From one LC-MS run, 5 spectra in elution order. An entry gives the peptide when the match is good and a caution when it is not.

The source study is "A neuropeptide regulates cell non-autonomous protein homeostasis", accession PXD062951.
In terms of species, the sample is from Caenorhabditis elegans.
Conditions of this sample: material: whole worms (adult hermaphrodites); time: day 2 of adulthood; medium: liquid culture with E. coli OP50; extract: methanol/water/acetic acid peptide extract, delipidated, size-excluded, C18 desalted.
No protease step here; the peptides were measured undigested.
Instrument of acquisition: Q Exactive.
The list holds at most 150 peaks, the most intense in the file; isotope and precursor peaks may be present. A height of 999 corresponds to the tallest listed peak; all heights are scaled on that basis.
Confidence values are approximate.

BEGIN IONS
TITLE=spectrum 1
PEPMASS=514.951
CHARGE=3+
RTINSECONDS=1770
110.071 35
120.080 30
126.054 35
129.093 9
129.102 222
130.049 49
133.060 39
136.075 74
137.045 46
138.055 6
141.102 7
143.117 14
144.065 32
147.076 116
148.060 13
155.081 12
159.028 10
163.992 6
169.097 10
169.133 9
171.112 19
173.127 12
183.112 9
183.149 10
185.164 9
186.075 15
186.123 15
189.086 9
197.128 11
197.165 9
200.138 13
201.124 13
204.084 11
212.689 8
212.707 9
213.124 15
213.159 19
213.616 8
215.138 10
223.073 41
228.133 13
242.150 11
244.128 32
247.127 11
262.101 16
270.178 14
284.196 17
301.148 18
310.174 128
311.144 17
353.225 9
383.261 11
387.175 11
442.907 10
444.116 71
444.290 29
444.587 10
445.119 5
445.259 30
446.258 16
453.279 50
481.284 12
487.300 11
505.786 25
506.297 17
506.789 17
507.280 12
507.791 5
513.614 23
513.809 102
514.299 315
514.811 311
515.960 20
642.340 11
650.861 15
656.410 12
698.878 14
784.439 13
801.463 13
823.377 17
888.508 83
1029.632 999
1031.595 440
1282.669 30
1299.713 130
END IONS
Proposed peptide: KGAPVPGKPGAPGQGPQ (prob. 90%)
Formula: C68H111N21O20
From protein: Histone H2A.V (htz-1, Q27511)
Organism: Caenorhabditis elegans
Measured neutral mass: 1541.831 Da
Fragment ions: [(1299.713, "b(15)"), (147.076, "y(1)"), (453.279, "b(5)"), (130.049, "y(1)-NH3"), (244.128, "y(2)"), (1282.669, "b(15)-NH3"), (120.080, "b(3)-H2O²⁺"), (445.259, "b(10)²⁺"), (301.148, "y(3)"), (186.123, "b(2)"), (698.878, "b(16)²⁺"), (169.097, "b(2)-NH3")]

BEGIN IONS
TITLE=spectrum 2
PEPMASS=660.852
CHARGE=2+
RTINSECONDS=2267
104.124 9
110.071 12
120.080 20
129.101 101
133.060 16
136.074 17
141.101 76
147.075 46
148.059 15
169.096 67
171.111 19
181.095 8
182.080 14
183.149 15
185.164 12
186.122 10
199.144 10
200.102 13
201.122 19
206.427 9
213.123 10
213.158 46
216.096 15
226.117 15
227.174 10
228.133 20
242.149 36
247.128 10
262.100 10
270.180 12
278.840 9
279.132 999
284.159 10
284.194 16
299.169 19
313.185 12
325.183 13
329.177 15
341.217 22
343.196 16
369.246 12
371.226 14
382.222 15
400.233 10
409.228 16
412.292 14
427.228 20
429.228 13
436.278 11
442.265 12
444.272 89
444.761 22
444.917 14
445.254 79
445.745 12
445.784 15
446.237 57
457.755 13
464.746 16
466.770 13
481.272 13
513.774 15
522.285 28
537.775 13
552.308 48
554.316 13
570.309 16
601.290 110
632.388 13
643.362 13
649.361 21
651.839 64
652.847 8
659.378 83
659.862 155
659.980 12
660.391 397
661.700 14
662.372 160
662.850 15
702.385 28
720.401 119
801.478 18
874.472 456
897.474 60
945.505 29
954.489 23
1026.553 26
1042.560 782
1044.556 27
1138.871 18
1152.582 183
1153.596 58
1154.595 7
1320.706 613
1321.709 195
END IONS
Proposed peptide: PAPTGPKAPPQPY (prob. 98%)
Formula: C62H93N15O17
Measured neutral mass: 1319.689 Da
Fragment ions: [(279.132, "y(2)"), (1042.560, "b(11)"), (1152.582, "y(11)"), (720.401, "b(8)"), (601.290, "y(5)"), (141.101, "a(2)"), (169.096, "b(2)"), (651.839, "prec-H2O²⁺"), (897.474, "y(8)"), (552.308, "internal-PTGPKA"), (702.385, "b(8)-H2O"), (954.489, "y(9)"), (649.361, "b(7)"), (136.074, "imm(Y)"), (409.228, "b(9)²⁺"), (570.309, "b(12)²⁺"), (226.117, "internal-PQ"), (182.080, "y(1)"), (325.183, "b(7)²⁺"), (457.755, "b(10)²⁺"), (481.272, "internal-PTGPK")]

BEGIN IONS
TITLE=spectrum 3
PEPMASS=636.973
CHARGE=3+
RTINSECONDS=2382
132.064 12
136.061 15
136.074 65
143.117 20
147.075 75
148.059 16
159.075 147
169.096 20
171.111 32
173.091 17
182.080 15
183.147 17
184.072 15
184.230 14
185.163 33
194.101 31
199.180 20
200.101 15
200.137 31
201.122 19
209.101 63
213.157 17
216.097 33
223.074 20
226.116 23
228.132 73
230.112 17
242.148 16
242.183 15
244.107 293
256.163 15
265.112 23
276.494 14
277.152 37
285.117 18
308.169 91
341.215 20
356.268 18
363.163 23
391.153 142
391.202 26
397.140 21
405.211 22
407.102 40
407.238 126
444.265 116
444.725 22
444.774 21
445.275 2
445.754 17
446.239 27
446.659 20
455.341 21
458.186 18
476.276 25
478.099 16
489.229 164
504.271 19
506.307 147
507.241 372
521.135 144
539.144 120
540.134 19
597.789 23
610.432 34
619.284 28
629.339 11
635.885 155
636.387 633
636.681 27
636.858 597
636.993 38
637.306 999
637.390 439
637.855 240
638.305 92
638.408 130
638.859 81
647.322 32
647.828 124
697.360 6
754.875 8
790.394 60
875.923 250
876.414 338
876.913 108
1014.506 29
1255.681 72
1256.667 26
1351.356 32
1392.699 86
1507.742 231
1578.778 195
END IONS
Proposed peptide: SAGDADVVIEARSGPQAHE (prob. 99%)
Formula: C78H125N25O31
From protein: Neuropeptide-Like Protein (nlp-20, Q94233)
Organism: Caenorhabditis elegans
Measured neutral mass: 1907.897 Da
Fragment ions: [(875.923, "y(17)²⁺"), (1507.742, "y(14)"), (1578.778, "y(15)"), (159.075, "b(2)"), (1392.699, "y(13)"), (216.097, "b(3)"), (647.322, "y(12)²⁺"), (597.789, "y(11)²⁺"), (363.163, "y(7)²⁺"), (285.117, "y(2)"), (148.059, "y(1)")]

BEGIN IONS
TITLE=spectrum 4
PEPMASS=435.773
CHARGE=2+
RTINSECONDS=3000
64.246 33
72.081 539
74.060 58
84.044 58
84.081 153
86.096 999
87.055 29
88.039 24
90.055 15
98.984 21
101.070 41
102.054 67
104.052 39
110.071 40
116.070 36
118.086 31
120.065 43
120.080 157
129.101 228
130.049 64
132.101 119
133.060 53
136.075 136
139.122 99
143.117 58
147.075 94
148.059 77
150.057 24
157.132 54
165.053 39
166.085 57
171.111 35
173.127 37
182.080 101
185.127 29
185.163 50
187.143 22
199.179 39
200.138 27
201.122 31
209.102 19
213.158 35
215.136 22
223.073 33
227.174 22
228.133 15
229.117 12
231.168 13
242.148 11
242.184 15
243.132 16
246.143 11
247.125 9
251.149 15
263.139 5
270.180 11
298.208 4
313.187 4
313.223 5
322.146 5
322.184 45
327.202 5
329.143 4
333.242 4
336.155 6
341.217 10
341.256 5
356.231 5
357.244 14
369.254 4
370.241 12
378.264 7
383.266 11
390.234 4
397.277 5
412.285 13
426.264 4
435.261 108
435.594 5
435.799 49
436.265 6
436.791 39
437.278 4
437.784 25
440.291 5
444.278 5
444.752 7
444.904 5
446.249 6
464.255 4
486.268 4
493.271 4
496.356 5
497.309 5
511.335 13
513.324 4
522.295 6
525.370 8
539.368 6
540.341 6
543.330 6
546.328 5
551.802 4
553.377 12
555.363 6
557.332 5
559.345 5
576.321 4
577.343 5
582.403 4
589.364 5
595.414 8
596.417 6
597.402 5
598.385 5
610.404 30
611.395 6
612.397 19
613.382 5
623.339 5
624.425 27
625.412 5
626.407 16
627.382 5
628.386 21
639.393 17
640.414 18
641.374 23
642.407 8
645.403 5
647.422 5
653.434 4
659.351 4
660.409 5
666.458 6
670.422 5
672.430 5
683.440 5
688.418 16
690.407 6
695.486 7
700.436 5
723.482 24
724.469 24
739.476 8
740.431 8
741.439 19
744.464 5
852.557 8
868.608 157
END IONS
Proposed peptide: no reliable match
Measured neutral mass: 869.531 Da

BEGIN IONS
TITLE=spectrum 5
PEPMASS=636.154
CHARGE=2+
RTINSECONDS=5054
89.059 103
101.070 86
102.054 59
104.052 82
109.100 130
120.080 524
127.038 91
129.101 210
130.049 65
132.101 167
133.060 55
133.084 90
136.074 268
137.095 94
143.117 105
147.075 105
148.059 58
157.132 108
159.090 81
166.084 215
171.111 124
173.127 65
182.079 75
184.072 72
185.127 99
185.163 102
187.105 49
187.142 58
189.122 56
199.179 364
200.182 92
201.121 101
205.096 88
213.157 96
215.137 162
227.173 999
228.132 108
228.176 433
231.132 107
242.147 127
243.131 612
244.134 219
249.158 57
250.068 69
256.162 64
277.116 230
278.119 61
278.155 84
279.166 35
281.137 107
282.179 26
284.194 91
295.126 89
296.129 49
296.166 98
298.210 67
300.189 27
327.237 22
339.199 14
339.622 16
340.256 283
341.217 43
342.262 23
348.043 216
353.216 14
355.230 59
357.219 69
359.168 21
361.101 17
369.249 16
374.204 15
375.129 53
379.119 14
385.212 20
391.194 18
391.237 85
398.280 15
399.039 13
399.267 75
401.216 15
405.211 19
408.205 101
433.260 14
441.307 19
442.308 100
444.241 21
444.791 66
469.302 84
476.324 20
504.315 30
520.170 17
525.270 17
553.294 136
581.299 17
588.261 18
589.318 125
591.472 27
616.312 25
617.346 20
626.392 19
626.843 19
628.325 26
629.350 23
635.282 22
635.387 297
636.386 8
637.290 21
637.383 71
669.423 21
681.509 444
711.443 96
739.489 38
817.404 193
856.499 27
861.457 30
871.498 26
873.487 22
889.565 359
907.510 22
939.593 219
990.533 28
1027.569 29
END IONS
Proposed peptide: unassigned
Measured neutral mass: 1270.293 Da